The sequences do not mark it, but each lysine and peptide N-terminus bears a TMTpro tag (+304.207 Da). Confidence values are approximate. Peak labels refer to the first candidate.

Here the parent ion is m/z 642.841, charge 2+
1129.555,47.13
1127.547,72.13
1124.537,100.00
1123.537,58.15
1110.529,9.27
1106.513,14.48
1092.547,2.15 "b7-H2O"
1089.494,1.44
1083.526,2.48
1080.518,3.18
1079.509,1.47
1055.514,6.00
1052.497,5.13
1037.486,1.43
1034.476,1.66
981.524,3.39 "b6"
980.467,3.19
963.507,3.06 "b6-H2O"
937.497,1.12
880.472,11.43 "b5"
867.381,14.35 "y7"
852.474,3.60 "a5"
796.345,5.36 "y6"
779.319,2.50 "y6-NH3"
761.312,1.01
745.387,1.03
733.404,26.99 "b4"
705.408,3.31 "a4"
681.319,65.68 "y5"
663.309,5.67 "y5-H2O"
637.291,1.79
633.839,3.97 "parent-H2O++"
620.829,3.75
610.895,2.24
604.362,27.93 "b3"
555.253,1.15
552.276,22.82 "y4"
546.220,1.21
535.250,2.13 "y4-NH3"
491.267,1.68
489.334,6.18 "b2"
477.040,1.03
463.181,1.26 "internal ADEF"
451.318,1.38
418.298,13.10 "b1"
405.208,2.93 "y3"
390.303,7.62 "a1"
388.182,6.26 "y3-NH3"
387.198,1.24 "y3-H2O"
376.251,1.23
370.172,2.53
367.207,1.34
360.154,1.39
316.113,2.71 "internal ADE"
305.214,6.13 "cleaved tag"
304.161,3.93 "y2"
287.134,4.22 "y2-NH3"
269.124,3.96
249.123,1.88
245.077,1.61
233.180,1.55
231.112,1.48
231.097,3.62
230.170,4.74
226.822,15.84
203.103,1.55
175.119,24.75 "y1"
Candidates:
1. IADEFTER	confident
PTMs: only the fixed ones; Calculated mass: 1283.6682 Da; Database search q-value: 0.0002; Source protein: Succinylglutamic semialdehyde dehydrogenase (astD, Q6MRF6); Location: 303-310; Organism: Bdellovibrio bacteriovorus

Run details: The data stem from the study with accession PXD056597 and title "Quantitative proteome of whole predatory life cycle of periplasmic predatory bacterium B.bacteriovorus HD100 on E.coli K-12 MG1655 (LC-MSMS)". The biological source of the sample is Bdellovibrio bacteriovorus HD100. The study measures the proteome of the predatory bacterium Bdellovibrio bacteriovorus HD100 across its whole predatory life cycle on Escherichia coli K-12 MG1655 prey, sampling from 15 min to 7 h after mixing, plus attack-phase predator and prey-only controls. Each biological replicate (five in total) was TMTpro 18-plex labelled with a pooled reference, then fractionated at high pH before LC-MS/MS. Recorded for this sample: strain: HD100 and K-12 MG1655; material: cell pellet; genotype: wild type; medium: Ca/HEPES buffer. The digesting enzyme was trypsin. The spectra were recorded on Orbitrap Fusion Lumos.